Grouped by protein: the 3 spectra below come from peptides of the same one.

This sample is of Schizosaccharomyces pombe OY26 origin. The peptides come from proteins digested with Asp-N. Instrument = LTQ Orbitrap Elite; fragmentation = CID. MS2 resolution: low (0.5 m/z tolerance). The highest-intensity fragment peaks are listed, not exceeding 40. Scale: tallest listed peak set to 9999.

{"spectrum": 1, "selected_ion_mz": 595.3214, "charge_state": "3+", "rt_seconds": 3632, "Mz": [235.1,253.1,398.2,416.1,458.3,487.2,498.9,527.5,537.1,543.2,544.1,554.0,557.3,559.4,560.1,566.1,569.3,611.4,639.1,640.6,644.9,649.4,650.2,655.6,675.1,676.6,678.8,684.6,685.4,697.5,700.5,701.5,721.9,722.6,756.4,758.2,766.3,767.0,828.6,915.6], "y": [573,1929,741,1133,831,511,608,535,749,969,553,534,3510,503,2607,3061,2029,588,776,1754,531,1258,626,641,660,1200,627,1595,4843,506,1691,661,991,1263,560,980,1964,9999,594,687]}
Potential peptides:
#1 DHYAVLGLSKYRYKA (0.99)
Fragment assignments:
mz,ion
235.1,b2-H2O
253.1,b2
398.2,b3-H2O
416.1,b3
458.3,y7 2+
487.2,b4
543.2,y9 2+ or b10 2+
557.3,y14 3+
566.1,b14 3+
640.6,y11-H2O 2+
649.4,y11 2+
684.6,y12 2+
700.5,y5
701.5,y5 iso1
756.4,b7
766.3,y13 2+
828.6,y6
915.6,y7

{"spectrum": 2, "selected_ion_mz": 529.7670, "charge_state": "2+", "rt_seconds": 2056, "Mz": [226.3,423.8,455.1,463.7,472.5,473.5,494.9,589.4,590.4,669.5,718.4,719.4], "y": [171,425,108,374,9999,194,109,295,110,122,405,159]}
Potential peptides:
#1 DPKEWKQQ (0.99)
Fragment assignments:
mz,ion
423.8,y6 2+
472.5,y7 2+
589.4,y4
590.4,y4 iso1
718.4,y5
719.4,y5 iso1

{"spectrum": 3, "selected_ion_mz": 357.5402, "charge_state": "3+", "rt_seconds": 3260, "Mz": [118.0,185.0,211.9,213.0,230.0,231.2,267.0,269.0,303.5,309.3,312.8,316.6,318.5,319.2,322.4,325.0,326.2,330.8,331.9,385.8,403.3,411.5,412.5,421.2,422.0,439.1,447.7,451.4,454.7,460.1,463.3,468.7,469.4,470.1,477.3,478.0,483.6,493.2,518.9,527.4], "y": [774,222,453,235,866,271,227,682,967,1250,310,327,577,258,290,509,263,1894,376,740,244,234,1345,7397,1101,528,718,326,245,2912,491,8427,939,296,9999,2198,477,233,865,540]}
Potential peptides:
#1 DNARLRNLV (0.99)
Fragment assignments:
mz,ion
118.0,y1
230.0,b2
385.8,y6 2+
421.2,y7 2+ or b7 2+
468.7,b8-H2O 2+ or b8-NH3 2+
477.3,b8 2+

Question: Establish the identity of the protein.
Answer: Zuotin (zuo1, Q9Y7I8).

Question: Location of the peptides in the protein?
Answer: DPKEWKQQ (89-96), DHYAVLGLSKYRYKA (97-111), DNARLRNLV (267-275).

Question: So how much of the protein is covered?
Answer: Sequence coverage is 7% (32 of 442 residues).